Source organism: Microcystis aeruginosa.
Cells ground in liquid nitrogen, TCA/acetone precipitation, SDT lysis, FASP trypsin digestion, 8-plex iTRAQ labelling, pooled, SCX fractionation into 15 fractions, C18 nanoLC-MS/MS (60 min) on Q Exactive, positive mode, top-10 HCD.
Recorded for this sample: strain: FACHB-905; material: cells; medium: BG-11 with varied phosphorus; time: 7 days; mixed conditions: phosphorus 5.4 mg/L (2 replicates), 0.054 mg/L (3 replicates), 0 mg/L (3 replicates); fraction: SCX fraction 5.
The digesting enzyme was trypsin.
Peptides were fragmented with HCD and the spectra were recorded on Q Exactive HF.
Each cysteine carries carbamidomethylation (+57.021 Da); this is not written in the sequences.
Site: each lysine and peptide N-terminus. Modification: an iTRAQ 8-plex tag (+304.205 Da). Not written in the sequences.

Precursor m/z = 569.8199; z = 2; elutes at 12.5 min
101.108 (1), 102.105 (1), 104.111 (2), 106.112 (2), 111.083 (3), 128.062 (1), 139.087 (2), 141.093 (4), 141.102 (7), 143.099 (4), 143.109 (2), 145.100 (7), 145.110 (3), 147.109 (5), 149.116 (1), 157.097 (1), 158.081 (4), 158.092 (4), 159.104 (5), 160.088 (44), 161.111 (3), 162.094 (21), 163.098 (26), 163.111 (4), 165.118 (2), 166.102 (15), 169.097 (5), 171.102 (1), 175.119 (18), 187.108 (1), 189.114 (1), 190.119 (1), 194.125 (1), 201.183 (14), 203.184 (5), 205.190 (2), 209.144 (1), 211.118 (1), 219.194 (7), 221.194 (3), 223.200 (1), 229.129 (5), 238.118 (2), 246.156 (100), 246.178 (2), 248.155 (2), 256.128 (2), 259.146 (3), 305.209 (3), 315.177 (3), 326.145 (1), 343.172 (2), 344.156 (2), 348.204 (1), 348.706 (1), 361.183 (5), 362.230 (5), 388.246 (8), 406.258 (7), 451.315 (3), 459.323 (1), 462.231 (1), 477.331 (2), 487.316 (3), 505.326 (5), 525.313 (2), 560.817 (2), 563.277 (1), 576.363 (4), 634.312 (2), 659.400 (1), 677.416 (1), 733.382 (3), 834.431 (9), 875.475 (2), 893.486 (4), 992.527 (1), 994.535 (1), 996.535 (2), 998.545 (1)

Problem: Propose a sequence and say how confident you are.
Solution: TVATTN[Deamidated]AR
Estimated confidence: very strong

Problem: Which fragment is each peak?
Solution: y2+ 246.16; y1+ 175.12; b1+ 406.26; y2-NH3+ 229.13; b2+ 505.33; y3+ 361.18; y1-NH3+ 158.09; b3+ 576.36; b6+ 893.49; y7+ 733.38; b2-H2O+ 487.32; y6+ 634.31; y3-H2O+ 343.17; precursor-H2O++ 560.82; y3-NH3+ 344.16; a2+ 477.33; b6-H2O+ 875.48; b4-H2O+ 659.40; b4+ 677.42; y5+ 563.28; y4+ 462.23

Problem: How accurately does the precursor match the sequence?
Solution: Using the theoretical m/z of 569.8221, one obtains an error of -3.9 ppm.

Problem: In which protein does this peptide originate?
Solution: DUF3386 domain-containing protein (MAE_15540, B0JV42), residues 2 to 9.

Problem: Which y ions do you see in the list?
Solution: y1, y2, y3, y4, y5, y6 and y7.